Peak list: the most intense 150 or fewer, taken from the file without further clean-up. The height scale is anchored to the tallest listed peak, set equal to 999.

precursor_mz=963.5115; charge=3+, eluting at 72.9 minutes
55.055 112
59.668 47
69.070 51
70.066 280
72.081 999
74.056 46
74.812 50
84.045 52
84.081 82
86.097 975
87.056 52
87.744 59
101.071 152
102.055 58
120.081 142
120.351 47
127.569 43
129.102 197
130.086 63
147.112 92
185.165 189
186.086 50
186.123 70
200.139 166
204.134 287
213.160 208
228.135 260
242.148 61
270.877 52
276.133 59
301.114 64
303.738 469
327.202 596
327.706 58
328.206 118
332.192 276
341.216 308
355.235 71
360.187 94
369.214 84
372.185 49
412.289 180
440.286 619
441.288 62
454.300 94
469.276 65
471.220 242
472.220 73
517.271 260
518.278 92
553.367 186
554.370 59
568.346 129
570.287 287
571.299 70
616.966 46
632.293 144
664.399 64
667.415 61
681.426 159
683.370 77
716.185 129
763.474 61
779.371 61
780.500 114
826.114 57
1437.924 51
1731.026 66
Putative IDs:
1. VINLLQVPTSGQVIVNGETFFDGQGAGK (90%)
Error: +1.6 ppm
Bond coverage: 12 of 27
Precursor neutral mass: 2887.513 Da
Order taken from the database: V1-I2, P8-F20, G23-Q24, G25-A26
Peak labels: immonium P = 70.066 | immonium V = 72.081 | immonium E-H2O = 84.045 | immonium K-NH3 = 84.081 | immonium L/I = 86.097 | immonium N = 87.056 | immonium Q = 101.071 | immonium E = 102.055 | immonium F = 120.081 | y(1)-H2O+ = 129.102 | y(1)-NH3+ = 130.086 | y(1)+ = 147.112 | a(2)+ = 185.165 | internal GQ = 186.086 | y(2)-H2O+ = 186.123 | internal IN-CO = 200.139 | y(2)+ = 204.134 | b(2)+ = 213.160 | internal IN = 228.135 | internal LQ = 242.148 | internal NGE = 301.114 | b(3)+ = 327.202 | b(3)+ isotope = 328.206 | y(4)+ = 332.192 | internal INL = 341.216 | internal LLQ = 355.235 | internal SGQV = 372.185 | a(4)+ = 412.289 | b(4)+ = 440.286 | b(4)+ isotope = 441.288 | internal INLL = 454.300 | internal NLLQ = 469.276 | internal PTSGQ = 471.220 | internal PTSGQ isotope = 472.220 | y(6)+ = 517.271 | y(6)+ isotope = 518.278 | b(5)+ = 553.367 | b(5)+ isotope = 554.370 | internal PTSGQV = 570.287 | y(7)+ = 632.293 | b(6)-NH3+ = 664.399 | b(6)+ = 681.426 | b(7)-NH3+ = 763.474 | y(8)+ = 779.371 | b(7)+ = 780.500

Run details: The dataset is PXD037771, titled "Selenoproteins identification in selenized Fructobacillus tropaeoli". organism=Fructobacillus tropaeoli. Sample details: strain: CRL 2034; material: cell-free extract; medium: MRSf; time: 24 h growth; extract: size-exclusion chromatography selenium peak fraction, trypsin digest. Protease for the digest: trypsin. The peptide ions were fragmented by HCD; the mass spectrometer was Q Exactive HF.